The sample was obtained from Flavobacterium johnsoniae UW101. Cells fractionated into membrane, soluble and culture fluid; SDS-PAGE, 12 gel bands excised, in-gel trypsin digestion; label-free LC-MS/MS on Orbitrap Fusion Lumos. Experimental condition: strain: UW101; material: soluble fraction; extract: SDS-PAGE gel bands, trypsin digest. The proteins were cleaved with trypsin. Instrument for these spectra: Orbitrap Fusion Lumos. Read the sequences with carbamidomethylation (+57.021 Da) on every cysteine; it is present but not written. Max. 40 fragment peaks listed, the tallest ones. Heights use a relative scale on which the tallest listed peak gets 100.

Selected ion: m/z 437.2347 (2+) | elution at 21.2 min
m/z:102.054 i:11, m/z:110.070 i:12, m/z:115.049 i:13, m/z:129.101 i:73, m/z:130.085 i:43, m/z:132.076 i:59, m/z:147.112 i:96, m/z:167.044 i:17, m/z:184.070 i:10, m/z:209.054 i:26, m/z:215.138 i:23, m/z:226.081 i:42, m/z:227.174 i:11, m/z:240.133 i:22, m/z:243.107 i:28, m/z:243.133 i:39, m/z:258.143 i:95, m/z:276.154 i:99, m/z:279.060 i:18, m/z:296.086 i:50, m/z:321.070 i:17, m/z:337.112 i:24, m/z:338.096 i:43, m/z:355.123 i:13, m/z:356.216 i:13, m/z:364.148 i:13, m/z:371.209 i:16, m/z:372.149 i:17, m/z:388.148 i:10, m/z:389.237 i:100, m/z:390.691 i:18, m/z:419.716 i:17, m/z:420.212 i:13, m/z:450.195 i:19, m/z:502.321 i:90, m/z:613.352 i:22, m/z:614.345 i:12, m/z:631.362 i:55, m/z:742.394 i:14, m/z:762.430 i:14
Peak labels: 147.112 -> y1 +K, 276.154 -> y2 +E, 389.237 -> y3 +I, 502.321 -> y4 +I, 631.362 -> y5 +E, 243.107 -> b2 +NQ, 372.149 -> b3 +E, 129.101 -> y1-H2O, 130.085 -> y1-NH3, 258.143 -> y2-H2O, 613.352 -> y5-H2O, 742.394 -> y6-NH3, 371.209 -> y6-H2O 2+, 226.081 -> b2-NH3, 355.123 -> b3-NH3, 215.138 -> EI-CO internal, 227.174 -> II internal, 243.133 -> EI internal, 356.216 -> EII internal, 102.054 -> immonium E
First choice: NQEIIEK
Conf.: 0.99
Precursor error: -6.3 ppm
Matched intensity: 68%
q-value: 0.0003